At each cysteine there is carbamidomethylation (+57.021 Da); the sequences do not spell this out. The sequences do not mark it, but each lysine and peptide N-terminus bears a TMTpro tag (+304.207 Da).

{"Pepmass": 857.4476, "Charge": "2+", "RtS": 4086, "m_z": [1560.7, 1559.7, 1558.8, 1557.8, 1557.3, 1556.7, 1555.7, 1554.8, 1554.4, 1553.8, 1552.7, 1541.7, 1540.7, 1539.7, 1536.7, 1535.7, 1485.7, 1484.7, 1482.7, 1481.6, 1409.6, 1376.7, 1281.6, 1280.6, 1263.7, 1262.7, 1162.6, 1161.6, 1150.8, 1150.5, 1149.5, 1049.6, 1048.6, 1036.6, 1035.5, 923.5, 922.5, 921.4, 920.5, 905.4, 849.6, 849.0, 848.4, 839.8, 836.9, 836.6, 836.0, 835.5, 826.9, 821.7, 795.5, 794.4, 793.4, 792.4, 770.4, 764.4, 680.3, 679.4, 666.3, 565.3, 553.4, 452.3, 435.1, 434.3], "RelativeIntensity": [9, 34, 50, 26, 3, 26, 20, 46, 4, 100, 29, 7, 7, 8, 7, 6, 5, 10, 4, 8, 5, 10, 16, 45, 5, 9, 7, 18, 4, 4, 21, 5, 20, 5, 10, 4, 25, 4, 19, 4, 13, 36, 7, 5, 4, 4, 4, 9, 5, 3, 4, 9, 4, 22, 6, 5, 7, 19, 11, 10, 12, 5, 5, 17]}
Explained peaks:
452.3,y3
553.4,y4
666.3,y5
794.4,y6
922.5,y7
1035.5,y8
1149.5,y9
1280.6,y10
434.3,b1
565.3,b2
679.4,b3
792.4,b4
920.5,b5
1048.6,b6
1161.6,b7
1262.7,b8
1376.7,b9
1539.7,b10
905.4,y7-NH3
764.4,a4
848.4,precursor-H2O²⁺
680.3,b3 M+1
793.4,b4 M+1
795.5,y6 M+1
921.4,b5 M+1
923.5,y7 M+1
1036.6,y8 M+1
1049.6,b6 M+1
1150.5,y9 M+1
1162.6,b7 M+1
1263.7,b8 M+1
1281.6,y10 M+1
1540.7,b10 M+1
Proposed peptide: EMNIQQLTNYR (0.99)
Molecular formula: C67[13C]7H121N19[15N]2O23S
Calculated monoisotopic mass: 1712.8840 Da
Precursor mass error: -2.0 ppm
Matched intensity: 43%
Bond coverage: 10 of 10
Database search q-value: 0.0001
From protein: Calretinin (CALB2, P22676)
Species: Homo sapiens

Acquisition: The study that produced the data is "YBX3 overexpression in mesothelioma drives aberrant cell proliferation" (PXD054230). Sample: Homo sapiens. The proteins were cleaved with trypsin. Acquired on Orbitrap Fusion Lumos with CID. The fragment scans are low resolution (about ±0.5 m/z).